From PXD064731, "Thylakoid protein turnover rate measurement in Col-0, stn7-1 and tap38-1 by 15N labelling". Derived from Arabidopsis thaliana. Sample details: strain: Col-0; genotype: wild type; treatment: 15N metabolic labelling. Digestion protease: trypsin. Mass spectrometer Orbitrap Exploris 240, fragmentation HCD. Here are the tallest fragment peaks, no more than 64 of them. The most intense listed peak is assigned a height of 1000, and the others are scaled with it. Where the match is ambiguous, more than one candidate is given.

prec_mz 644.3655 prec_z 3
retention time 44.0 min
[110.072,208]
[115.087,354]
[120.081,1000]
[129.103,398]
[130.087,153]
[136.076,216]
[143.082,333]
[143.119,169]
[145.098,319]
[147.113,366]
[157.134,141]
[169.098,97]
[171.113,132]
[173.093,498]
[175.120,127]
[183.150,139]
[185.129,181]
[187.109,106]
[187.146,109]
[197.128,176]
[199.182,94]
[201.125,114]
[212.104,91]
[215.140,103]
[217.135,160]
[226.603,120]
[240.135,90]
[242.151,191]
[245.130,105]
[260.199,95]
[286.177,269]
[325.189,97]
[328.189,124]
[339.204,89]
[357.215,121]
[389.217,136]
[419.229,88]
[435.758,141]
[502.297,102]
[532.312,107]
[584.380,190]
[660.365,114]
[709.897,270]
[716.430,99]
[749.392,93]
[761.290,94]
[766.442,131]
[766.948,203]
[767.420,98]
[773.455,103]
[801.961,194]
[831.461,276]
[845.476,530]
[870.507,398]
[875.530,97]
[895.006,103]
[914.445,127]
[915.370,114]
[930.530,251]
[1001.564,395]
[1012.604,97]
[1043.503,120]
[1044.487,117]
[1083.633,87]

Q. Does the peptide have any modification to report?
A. No modification to report.

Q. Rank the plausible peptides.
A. AAVSALSTFAHYKPNLIK [0.99]

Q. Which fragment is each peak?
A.
y_1 147.11
y_2 260.20
y_3^2+ 187.15
y_5 584.38
y_7 875.53
y_8 1012.60
y_9 1083.63
y_12^2+ 709.90
y_13^2+ 766.44
y_14^2+ 801.96
y_15^2+ 845.48
y_16^2+ 895.01
y_17^2+ 930.53
b_2 143.08
b_3 242.15
y_1-18 129.10
y_1-17 130.09
a_2 115.09
int(AV-28) 143.12
int(AL-28) 157.13
int(VS-18) 169.10
int(AV) 171.11
int(AL) 185.13
int(VS) 187.11
int(LS) 201.13
int(PN) 212.10
int(PNL) 325.19
immonium H 110.07
immonium F 120.08
immonium Y 136.08
y_13^2+ isotope 766.95